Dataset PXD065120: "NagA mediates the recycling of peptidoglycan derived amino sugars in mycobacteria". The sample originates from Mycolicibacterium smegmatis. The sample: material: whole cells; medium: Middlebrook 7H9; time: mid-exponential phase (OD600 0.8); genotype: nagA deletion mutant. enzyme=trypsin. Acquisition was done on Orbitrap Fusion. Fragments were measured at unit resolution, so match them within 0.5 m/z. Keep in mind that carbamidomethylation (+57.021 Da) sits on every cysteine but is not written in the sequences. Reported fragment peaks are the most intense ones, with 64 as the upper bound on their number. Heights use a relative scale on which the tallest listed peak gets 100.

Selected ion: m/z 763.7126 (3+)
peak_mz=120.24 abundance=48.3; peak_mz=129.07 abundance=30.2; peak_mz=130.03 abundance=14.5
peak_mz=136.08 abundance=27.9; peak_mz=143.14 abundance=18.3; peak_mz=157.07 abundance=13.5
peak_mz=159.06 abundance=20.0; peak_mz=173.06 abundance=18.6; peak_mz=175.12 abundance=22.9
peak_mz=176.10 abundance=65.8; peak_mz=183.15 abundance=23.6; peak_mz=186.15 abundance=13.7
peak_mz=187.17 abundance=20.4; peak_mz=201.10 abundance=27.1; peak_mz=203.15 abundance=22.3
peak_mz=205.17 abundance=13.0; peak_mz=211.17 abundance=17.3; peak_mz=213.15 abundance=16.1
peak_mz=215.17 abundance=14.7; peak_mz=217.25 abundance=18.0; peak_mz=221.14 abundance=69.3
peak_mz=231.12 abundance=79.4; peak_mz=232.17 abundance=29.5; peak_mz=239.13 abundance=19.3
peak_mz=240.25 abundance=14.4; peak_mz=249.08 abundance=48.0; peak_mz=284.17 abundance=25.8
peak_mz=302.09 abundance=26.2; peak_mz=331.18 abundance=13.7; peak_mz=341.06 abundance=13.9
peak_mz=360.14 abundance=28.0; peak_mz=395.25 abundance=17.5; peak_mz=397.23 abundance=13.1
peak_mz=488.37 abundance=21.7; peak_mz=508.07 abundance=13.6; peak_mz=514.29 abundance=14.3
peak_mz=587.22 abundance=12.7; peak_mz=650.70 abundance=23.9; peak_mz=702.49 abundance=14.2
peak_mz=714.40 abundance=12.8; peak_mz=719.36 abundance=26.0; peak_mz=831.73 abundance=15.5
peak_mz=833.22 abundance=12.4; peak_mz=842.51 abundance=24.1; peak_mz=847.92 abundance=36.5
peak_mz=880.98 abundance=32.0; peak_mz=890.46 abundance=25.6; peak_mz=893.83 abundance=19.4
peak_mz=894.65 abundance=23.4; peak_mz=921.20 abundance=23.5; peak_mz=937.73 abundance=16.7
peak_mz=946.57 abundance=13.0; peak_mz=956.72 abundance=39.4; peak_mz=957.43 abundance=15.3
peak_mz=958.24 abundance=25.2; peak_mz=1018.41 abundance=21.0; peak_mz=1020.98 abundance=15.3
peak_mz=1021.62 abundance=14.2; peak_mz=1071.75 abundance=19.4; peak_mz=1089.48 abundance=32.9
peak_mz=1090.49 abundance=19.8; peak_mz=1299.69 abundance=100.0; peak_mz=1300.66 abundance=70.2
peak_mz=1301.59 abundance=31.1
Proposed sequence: FTEAFGVTHPIAQGGMQWVGR
Confidence in the match: 99%
Molecular formula: C104H153N29O28S
Theoretical neutral mass: 2288.1161 Da
Intensity explained: 49%
Cleavages seen: 13 of 20
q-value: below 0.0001
Protein: 2-nitropropane dioxygenase NPD (MSMEI_5048, I7G701)
Residues: 7-27
Taxon: Mycolicibacterium smegmatis
Observed mass: 2288.116 Da
Order not shown by the fragments: G6-T8, P10-I11, G14-W18
Fragment ions:
- 120.24: Imm-F
- 159.06: Imm-W
- 175.12: y1
- 215.17: y2-NH3
- 221.14: a2
- 231.12: b2-H2O
- 232.17: y2
- 249.08: b2
- 331.18: y3
- 360.14: b3-H2O
- 650.70: y12 2+
- 719.36: y13 2+
- 847.92: y16 2+
- 890.46: y8
- 921.20: y17 2+
- 956.72: y18 2+
- 1018.41: y9
- 1071.75: y20 2+
- 1089.48: y10
- 1090.49: y10 M+1
- 1299.69: y12
- 1300.66: y12 M+1